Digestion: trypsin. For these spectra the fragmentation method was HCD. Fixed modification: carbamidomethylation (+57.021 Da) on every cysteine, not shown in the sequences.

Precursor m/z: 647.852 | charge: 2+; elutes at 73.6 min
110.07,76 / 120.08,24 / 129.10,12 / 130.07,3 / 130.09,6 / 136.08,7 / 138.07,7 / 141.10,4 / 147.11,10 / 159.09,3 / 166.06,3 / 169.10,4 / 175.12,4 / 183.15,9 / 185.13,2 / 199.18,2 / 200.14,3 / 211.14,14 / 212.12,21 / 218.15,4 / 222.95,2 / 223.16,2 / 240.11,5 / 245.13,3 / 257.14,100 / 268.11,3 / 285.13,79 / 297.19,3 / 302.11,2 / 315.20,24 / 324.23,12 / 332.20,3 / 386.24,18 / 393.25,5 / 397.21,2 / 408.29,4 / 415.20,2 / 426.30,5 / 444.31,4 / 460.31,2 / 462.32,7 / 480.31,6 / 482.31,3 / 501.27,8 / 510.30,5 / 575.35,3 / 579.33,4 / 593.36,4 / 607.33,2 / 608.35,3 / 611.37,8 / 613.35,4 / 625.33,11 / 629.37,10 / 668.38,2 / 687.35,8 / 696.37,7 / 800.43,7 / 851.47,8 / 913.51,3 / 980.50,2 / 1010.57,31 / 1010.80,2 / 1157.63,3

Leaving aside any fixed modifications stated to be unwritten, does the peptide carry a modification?
No, there is none to report.

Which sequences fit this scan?
1. HFPLLWDAPAK, 0.99

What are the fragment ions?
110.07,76 immonium H / 120.08,24 immonium F / 129.10,12 y1-H2O / 130.07,3 unassigned / 130.09,6 y1-NH3 / 136.08,7 unassigned / 138.07,7 unassigned / 141.10,4 AP-CO internal / 147.11,10 y1 / 159.09,3 immonium W / 166.06,3 unassigned / 169.10,4 AP internal / 175.12,4 unassigned / 183.15,9 PL-CO internal / 185.13,2 unassigned / 199.18,2 unassigned / 200.14,3 y2-H2O / 211.14,14 PL internal / 212.12,21 unassigned / 218.15,4 y2 / 222.95,2 unassigned / 223.16,2 unassigned / 240.11,5 unassigned / 245.13,3 FP internal / 257.14,100 a2 / 268.11,3 unassigned / 285.13,79 b2 / 297.19,3 y3-H2O / 302.11,2 WD internal / 315.20,24 y3 / 324.23,12 PLL internal / 332.20,3 unassigned / 386.24,18 y4 / 393.25,5 unassigned / 397.21,2 unassigned / 408.29,4 unassigned / 415.20,2 LWD internal / 426.30,5 unassigned / 444.31,4 unassigned / 460.31,2 unassigned / 462.32,7 unassigned / 480.31,6 unassigned / 482.31,3 unassigned / 501.27,8 y5 / 510.30,5 unassigned / 575.35,3 unassigned / 579.33,4 unassigned / 593.36,4 unassigned / 607.33,2 unassigned / 608.35,3 b5 / 611.37,8 unassigned / 613.35,4 unassigned / 625.33,11 PLLWD internal / 629.37,10 unassigned / 668.38,2 unassigned / 687.35,8 y6 / 696.37,7 PLLWDA internal / 800.43,7 y7 / 851.47,8 unassigned / 913.51,3 y8 / 980.50,2 b8 / 1010.57,31 y9 / 1010.80,2 unassigned / 1157.63,3 y10

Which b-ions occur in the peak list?
b2, b5 and b8.

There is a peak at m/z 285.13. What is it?
The peak at m/z 285.13 is assigned to b2, which represents the first 2 residues (HF), charge 1+.